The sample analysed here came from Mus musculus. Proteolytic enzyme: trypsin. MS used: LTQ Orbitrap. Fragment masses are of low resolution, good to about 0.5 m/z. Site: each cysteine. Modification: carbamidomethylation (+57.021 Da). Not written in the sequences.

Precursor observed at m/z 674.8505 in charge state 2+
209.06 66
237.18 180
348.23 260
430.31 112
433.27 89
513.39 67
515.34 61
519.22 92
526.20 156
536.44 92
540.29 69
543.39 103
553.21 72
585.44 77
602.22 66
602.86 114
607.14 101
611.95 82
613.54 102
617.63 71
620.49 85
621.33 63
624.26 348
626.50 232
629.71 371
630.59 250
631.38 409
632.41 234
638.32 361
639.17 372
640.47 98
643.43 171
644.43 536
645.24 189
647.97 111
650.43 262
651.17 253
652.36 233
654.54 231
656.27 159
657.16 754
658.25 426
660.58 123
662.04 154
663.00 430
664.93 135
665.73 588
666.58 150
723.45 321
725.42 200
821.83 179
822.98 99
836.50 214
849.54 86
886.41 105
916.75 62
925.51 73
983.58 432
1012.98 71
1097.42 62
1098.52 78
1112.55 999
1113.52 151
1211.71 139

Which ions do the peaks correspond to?
1112.55 y9
665.73 prec-H2O(2+)
983.58 y8
624.26 y5
723.45 y6
348.23 b3-H2O
626.50 b5
836.50 y7
725.42 b6
237.18 b2
1113.52 y9+i
1211.71 y10
925.51 b8
553.21 y4
513.39 b4
209.06 a2

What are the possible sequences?
HVEFLVAENER[Label:13C(6)]
Match confidence: confident, 99%
Could also be: nothing close

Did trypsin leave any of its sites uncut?
Missed sites: 0.